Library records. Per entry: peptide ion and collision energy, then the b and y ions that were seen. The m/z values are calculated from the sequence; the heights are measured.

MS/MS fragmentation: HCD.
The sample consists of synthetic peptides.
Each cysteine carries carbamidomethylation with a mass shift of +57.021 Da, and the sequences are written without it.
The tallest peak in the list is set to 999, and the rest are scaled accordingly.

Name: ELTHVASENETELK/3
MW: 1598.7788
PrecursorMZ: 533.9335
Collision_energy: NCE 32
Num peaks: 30
147.113 500 y1
243.134 72 b2
245.647 34 y4++
260.197 814 y2
290.658 19 b5++
326.177 52 b6++
344.182 57 b3
367.190 42 y6++
389.239 267 y3
475.227 11 y8++
481.241 142 b4
490.287 999 y4
555.757 13 b10++
580.309 143 b5
619.330 536 y5
628.810 61 y11++
651.346 137 b6
679.333 119 y12++
727.344 15 b13++
733.373 791 y6
735.875 23 y13++
738.378 73 b7
862.415 123 y7
867.421 66 b8
949.447 167 y8
981.464 42 b9
1020.484 102 y9
1110.506 8 b10
1119.553 60 y10
1211.554 7 b11

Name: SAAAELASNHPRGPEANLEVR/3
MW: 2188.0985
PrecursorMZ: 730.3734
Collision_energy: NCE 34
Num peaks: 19
159.076 543 b2
175.119 386 y1
230.114 540 b3
274.187 368 y2
301.151 143 b4
430.193 116 b5
619.336 339 y11++
687.865 181 y12++
701.394 66 y6
744.887 108 y13++
788.403 575 y14++
823.922 999 y15++
880.464 856 y16++
927.489 146 y8
944.985 682 y17++
980.503 479 y18++
984.511 81 y9
1008.001 61 b20++
1016.022 386 y19++

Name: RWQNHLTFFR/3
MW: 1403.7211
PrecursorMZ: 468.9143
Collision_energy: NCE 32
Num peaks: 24
175.119 169 y1
236.127 6 b3++
285.655 2 y4++
293.148 4 b4++
322.187 51 y2
342.197 8 y5++
343.188 31 b2
361.678 428 b5++
410.727 55 y6++
418.220 62 b6++
467.748 9 y7++
469.256 427 y3
471.246 117 b3
542.278 13 b8++
570.303 999 y4
585.289 552 b4
615.812 6 b9++
624.817 11 y9++
683.388 406 y5
722.348 265 b5
820.446 25 y6
835.432 3 b6
934.489 11 y7
1062.548 3 y8

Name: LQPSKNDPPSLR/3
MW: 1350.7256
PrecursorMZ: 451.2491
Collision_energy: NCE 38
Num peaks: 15
175.119 61 y1
236.648 7 y4++
242.150 69 b2
285.174 24 y5++
288.203 9 y2
375.235 22 y3
463.756 24 y8++
472.288 123 y4
507.272 14 y9++
555.799 17 y10++
569.341 999 y5
684.367 14 y6
798.410 40 y7
926.505 9 y8
1013.537 19 y9

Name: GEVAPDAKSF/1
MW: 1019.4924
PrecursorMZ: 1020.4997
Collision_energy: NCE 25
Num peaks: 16
187.071 19 b2
253.118 7 y2
286.140 96 b3
357.177 105 b4
381.213 167 y3
452.250 250 y4
454.230 52 b5
567.277 11 y5
569.257 41 b6
640.294 341 b7
664.330 999 y6
735.367 253 y7
768.389 169 b8
834.436 114 y8
855.421 336 b9
963.478 5 y9

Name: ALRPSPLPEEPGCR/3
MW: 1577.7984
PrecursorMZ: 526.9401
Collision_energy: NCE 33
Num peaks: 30
175.119 63 y1
185.128 24 b2
196.589 2 y3++
219.645 14 b4++
245.116 160 y4++
263.161 44 b5++
311.687 221 b6++
335.150 16 y2
341.230 102 b3
368.229 48 b7++
392.171 90 y3
416.756 34 b8++
422.685 597 y7++
438.282 31 b4
481.277 11 b9++
489.224 999 y4
525.314 609 b5
527.753 4 y9++
545.798 7 b10++
618.266 344 y5
622.367 25 b6
697.846 5 y12++
735.451 830 b7
747.309 259 y6
754.388 4 y13++
844.362 713 y7
957.446 10 y8
961.547 52 b9
1054.499 3 y9
1090.589 30 b10

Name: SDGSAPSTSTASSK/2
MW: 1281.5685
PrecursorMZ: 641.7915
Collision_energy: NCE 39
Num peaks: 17
147.113 118 y1
203.066 466 b2
234.145 111 y2
260.088 270 b3
321.177 166 y3
347.120 74 b4
392.214 170 y4
418.157 29 b5
433.217 210 y9++
493.262 170 y5
580.294 201 y6
681.341 202 y7
768.373 320 y8
865.426 999 y9
936.463 130 y10
1023.495 22 y11
1080.517 33 y12

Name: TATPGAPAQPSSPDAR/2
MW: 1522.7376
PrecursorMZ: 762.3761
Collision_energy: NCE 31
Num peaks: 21
173.092 215 b2
175.119 61 y1
246.156 337 y2
274.140 125 b3
458.236 75 y4
499.251 106 b6
513.254 320 y10++
545.268 30 y5
548.773 81 y11++
625.810 957 y13++
632.300 41 y6
667.341 89 b8
676.334 219 y14++
729.353 840 y7
795.400 27 b9
857.411 120 y8
928.448 84 y9
1025.501 999 y10
1096.538 54 y11
1153.560 103 y12
1250.612 310 y13

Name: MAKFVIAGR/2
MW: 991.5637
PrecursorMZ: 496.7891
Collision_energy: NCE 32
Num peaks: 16
175.119 41 y1
203.085 55 b2
232.140 29 y2
303.178 95 y3
331.180 51 b3
381.223 4 b7++
395.750 260 y7++
416.262 292 y4
431.269 95 y8++
478.248 140 b4
515.330 567 y5
577.317 41 b5
662.398 999 y6
690.401 11 b6
790.493 198 y7
861.531 106 y8

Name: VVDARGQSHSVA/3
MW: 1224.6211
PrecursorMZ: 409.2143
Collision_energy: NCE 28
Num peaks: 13
189.123 39 y2
199.144 181 b2
276.155 32 y3
314.171 15 b3
343.167 13 y7++
413.214 38 y4
456.736 320 y9++
500.246 27 y5
514.249 999 y10++
519.260 185 b10++
563.784 596 y11++
685.326 11 y7
813.421 8 b8

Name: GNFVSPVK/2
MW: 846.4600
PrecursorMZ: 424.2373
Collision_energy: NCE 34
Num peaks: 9
147.113 271 y1
172.072 437 b2
246.181 122 y2
319.140 82 b3
338.705 11 y6++
343.234 606 y3
430.266 999 y4
529.334 309 y5
676.403 268 y6

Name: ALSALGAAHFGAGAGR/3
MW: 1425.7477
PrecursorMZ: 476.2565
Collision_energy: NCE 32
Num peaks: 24
175.119 91 y1
185.128 418 b2
232.140 13 y2
272.160 192 b3
303.178 32 y3
343.198 63 b4
360.199 123 y4
386.696 591 y8++
422.215 183 y9++
431.236 95 y5
457.733 131 y10++
486.244 766 y11++
488.258 733 y6
534.285 16 b12++
542.786 699 y12++
578.305 200 y13++
621.821 553 y14++
635.326 999 y7
678.363 14 y15++
772.385 538 y8
843.422 293 y9
914.459 76 y10
971.481 305 y11
1084.565 49 y12

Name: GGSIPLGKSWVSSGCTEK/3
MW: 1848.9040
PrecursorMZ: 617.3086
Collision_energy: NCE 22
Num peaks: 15
147.113 16 y1
202.082 46 b3
315.166 115 b4
341.147 9 y6++
384.663 15 y7++
541.803 27 b11++
585.319 20 b12++
594.255 26 y5
634.801 11 y11++
663.311 35 y12++
681.287 37 y6
719.853 34 y13++
768.380 999 y14++
867.388 20 y8
983.531 27 b10

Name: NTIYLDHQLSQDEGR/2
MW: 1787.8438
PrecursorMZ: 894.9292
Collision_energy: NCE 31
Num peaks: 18
216.098 803 b2
232.140 318 y2
329.182 760 b3
361.183 658 y3
492.245 338 b4
535.255 543 y9++
691.301 651 y6
730.842 670 y12++
787.384 125 y13++
804.385 739 y7
837.908 143 y14++
857.415 123 b7
932.443 541 y8
985.474 210 b8
1069.502 999 y9
1184.529 793 y10
1297.613 552 y11
1460.676 507 y12